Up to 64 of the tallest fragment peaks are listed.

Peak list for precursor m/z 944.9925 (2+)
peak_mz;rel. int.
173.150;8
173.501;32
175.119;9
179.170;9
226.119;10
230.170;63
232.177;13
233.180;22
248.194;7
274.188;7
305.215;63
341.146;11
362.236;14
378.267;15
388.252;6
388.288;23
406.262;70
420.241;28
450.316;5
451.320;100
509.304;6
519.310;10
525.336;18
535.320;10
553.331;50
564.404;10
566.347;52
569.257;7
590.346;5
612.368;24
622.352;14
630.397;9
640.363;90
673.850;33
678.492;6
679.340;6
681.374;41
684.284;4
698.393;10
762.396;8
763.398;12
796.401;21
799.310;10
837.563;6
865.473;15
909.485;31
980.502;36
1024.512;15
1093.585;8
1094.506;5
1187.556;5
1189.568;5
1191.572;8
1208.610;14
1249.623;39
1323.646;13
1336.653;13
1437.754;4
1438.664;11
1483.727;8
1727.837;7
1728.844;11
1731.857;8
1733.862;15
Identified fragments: 226.119 PQ internal, 305.215 cleaved tag, 341.146 PQD internal, 378.267 a1, 406.262 b1, 451.320 y1, 525.336 a2, 535.320 b2-18, 553.331 b2, 566.347 y2, 569.257 PQDLD internal, 612.368 a3, 622.352 b3-18, 640.363 b3, 681.374 y3, 684.284 PQDLDD internal, 796.401 y4, 865.473 b5, 909.485 y5, 980.502 b6, 1024.512 y6, 1093.585 b7, 1208.610 b8, 1249.623 y8, 1323.646 b9, 1336.653 y9, 1438.664 b10, 1483.727 y10
Peptide: (tmtpro)-TFSPQDLDDDK(tmtpro)
ID confidence: 99%
Modifications: a TMTpro tag on the N-terminus and a TMTpro tag on K11
Elemental formula: C70[13C]14H131N15[15N]4O29
Monoisotopic mass: 1887.9711 Da
Share of listed intensity explained: 64%
Bonds covered: 9 of 10
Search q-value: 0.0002
Neutral mass: 1887.970 Da

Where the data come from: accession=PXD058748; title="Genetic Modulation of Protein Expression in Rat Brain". The sample was taken from Rattus norvegicus. Conditions of this sample: material: whole brain. Digested with trypsin. Recorded with HCD fragmentation (instrument: Orbitrap Fusion).